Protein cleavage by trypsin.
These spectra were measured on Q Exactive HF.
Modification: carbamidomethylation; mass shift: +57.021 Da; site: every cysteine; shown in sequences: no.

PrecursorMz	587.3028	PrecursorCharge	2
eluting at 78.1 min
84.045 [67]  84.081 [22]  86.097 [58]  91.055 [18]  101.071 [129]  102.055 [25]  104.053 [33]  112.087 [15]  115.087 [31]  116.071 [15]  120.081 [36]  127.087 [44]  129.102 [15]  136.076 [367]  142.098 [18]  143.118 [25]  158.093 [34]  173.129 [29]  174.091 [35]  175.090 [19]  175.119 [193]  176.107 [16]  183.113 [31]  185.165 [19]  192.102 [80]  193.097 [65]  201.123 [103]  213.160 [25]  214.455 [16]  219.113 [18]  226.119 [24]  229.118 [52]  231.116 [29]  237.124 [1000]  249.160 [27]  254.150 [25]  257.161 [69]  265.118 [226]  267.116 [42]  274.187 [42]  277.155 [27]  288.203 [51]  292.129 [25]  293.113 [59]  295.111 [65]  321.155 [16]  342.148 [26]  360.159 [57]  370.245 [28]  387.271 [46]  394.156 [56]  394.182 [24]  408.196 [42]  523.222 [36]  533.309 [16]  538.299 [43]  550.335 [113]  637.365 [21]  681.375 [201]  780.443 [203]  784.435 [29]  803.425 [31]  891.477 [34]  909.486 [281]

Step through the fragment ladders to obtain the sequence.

Precursor neutral mass is 1172.591 Da (m/z 587.3028, charge state 2+).

y series (read from the C-terminus; start 19.018, water plus a proton):
y1 175.119: +156.101 = R
y2 274.187: +99.068 = V
y3 387.271: +113.084 = L/I
y4 550.335: +163.064 = Y
y5 681.375: +131.040 = M
y6 780.443: +99.068 = V
y7 909.486: +129.043 = E
From the final y ion to the whole peptide (MH+): 264.11 = a gap that fits T + Y (order open)

Sequence with mass gaps: {264.11}EVMYLVR. Read L as L or I.

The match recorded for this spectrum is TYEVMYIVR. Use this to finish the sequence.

TY accounts for the 264.11 gap (calc. 264.111).
Total: 1172.590 Da calculated, 1172.591 Da from the precursor.

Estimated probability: 99%
Labelled peaks: 84.05 is immonium E-H2O | 86.10 is immonium L/I | 102.06 is immonium E | 104.05 is immonium M | 112.09 is immonium R-NH3 | 136.08 is immonium Y | 158.09 is y1-NH3 | 175.12 is y1 | 185.17 is int. IV-CO | 201.12 is int. EV-CO | 213.16 is int. IV | 229.12 is int. EV | 231.12 is int. VM | 237.12 is a2 | 249.16 is int. YI-CO | 257.16 is y2-NH3 | 265.12 is b2 | 267.12 is int. MY-CO | 274.19 is y2 | 277.16 is int. YI | 293.11 is int. YE | 295.11 is int. MY | 342.15 is int. EVM-H2O | 360.16 is int. EVM | 370.25 is y3-NH3 | 387.27 is y3 | 394.18 is int. VMY | 408.20 is int. MYI | 523.22 is int. YEVM | 533.31 is y4-NH3 | 550.34 is y4 | 681.38 is y5 | 780.44 is y6 | 891.48 is y7-H2O | 909.49 is y7